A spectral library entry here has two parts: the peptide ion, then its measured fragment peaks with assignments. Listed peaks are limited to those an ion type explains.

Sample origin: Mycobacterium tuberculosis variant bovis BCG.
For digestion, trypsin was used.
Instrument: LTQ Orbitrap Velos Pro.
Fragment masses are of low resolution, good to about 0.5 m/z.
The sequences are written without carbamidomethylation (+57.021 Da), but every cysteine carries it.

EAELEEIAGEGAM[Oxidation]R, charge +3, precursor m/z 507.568
318.64  23 (y6++) | 322.12  9 (y2) | 354.20  31 (y7++) | 393.27  21 (y3) | 410.64  9 (y8++) | 434.17  30 (b8-H2O++)
443.20  52 (b4 or b8++) | 450.16  88 (y4) | 451.13  10 (y4 M+1) | 471.92  13 (b9++) | 475.27  25 (y9++) | 527.31  14 (b10-H2O++)
536.25  8 (b10++) | 539.70  29 (y10++) | 572.32  11 (b5) | 579.28  18 (y5) | 596.20  23 (y11++) | 636.27  100 (y6)
637.30  10 (y6 M+1) | 683.34  8 (b6-H2O) | 701.20  24 (b6) | 707.31  26 (y7) | 796.36  27 (b7-H2O) | 814.39  39 (b7)
867.37  20 (b8-H2O) | 885.38  14 (b8)
Confidence: 99%